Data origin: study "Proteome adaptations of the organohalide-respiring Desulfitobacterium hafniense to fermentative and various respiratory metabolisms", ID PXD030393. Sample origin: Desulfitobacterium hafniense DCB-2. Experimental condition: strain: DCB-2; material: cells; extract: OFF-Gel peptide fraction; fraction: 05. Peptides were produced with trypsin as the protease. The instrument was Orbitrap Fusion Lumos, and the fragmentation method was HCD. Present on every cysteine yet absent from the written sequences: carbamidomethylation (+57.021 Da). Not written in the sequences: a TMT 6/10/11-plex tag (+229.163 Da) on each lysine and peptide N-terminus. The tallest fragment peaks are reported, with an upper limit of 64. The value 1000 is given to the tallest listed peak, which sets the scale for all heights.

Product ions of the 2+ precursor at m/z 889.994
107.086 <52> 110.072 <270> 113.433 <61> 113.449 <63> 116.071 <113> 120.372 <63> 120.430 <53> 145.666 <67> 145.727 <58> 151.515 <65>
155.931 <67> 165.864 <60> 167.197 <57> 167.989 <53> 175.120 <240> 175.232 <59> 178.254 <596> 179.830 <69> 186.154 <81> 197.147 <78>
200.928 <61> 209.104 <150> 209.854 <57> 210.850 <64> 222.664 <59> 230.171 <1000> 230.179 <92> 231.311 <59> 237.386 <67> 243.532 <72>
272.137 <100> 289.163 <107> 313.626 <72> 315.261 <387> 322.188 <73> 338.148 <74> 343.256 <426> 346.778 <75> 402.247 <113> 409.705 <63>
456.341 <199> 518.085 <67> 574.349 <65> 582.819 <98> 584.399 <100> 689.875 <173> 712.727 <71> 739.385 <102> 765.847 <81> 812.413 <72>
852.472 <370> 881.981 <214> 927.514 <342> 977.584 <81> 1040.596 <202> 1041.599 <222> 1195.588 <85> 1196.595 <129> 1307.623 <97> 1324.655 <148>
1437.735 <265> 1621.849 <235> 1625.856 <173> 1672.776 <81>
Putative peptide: LLQNNDIHAEINR
ID confidence: very high, 99%
Could also be: none found
Modified residues: only the fixed ones
Formula: C73[13C]4H128N23[15N]O24
Cleavages seen: 8 of 12
Protein: Hydrogenase accessory protein HypB (Dhaf_4943, B8G0K0)
Position in protein: 13-25
Observed mass: 1777.973 Da
Specificity: one end was not made by the enzyme
Peaks accounted for:
107.086 <52>(unassigned) 110.072 <270>(immonium H) 113.433 <61>(unassigned) 113.449 <63>(unassigned) 116.071 <113>(unassigned) 120.372 <63>(unassigned) 120.430 <53>(unassigned) 145.666 <67>(unassigned) 145.727 <58>(unassigned) 151.515 <65>(unassigned)
155.931 <67>(unassigned) 165.864 <60>(unassigned) 167.197 <57>(unassigned) 167.989 <53>(unassigned) 175.120 <240>(y1+) 175.232 <59>(unassigned) 178.254 <596>(unassigned) 179.830 <69>(unassigned) 186.154 <81>(unassigned) 197.147 <78>(unassigned)
200.928 <61>(unassigned) 209.104 <150>(unassigned) 209.854 <57>(unassigned) 210.850 <64>(unassigned) 222.664 <59>(unassigned) 230.171 <1000>(tag ion) 230.179 <92>(unassigned) 231.311 <59>(unassigned) 237.386 <67>(unassigned) 243.532 <72>(unassigned)
272.137 <100>(y2-NH3+) 289.163 <107>(y2+) 313.626 <72>(unassigned) 315.261 <387>(a1+) 322.188 <73>(int(IHA)) 338.148 <74>(int(HAE)) 343.256 <426>(b1+) 346.778 <75>(unassigned) 402.247 <113>(y3+) 409.705 <63>(unassigned)
456.341 <199>(b2+) 518.085 <67>(unassigned) 574.349 <65>(unassigned) 582.819 <98>(unassigned) 584.399 <100>(b3+) 689.875 <173>(unassigned) 712.727 <71>(unassigned) 739.385 <102>(y6+) 765.847 <81>(unassigned) 812.413 <72>(unassigned)
852.472 <370>(y7+) 881.981 <214>(unassigned) 927.514 <342>(b6+) 977.584 <81>(unassigned) 1040.596 <202>(b7+) 1041.599 <222>(b7+ M+1) 1195.588 <85>(y10+) 1196.595 <129>(unassigned) 1307.623 <97>(unassigned) 1324.655 <148>(unassigned)
1437.735 <265>(unassigned) 1621.849 <235>(unassigned) 1625.856 <173>(unassigned) 1672.776 <81>(unassigned)